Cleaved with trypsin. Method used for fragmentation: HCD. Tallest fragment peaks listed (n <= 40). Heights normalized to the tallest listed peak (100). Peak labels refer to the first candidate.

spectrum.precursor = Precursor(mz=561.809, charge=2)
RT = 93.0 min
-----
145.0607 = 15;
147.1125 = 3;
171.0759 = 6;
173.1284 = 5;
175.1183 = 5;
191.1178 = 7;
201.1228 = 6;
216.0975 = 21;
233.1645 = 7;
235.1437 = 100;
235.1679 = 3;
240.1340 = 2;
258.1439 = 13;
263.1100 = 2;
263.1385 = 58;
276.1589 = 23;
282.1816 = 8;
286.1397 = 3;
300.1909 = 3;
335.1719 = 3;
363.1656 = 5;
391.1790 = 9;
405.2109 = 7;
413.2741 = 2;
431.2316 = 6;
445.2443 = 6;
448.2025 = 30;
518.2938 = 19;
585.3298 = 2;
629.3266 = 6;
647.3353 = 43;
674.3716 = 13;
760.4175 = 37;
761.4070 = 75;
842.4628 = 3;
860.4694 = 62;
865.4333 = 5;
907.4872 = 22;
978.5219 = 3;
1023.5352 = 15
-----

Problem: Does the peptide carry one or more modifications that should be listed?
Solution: Nope.

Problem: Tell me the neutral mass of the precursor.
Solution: Take the m/z, subtract 1.00728, multiply what remains by 2, and you get 1121.603 Da.

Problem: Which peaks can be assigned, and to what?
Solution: 147.1125: y(1) | 391.1790: y(3) | 448.2025: y(4) | 674.3716: y(6) | 761.4070: y(7) | 860.4694: y(8) | 1023.5352: y(9) | 263.1385: b(2) | 258.1439: y(2)-18 | 842.4628: y(8)-18 | 431.2316: b(4)-18 | 235.1437: a(2) | 173.1284: SI-28 internal | 201.1228: SI internal | 282.1816: VSI-18 internal | 286.1397: LGD internal | 300.1909: VSI internal | 413.2741: VSIL internal

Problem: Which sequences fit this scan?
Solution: VYVSILGDEK (prob. 0.90)

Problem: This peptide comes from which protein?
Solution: Ribosome-binding factor A (rbfA, Q6MMS5, Bdellovibrio bacteriovorus), residues 53 to 62.

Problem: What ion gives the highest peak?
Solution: What appears at m/z 235.1437 is a(2), namely the first 2 residues (VY), charge 1+, minus CO.

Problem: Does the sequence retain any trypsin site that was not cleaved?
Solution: No site was missed.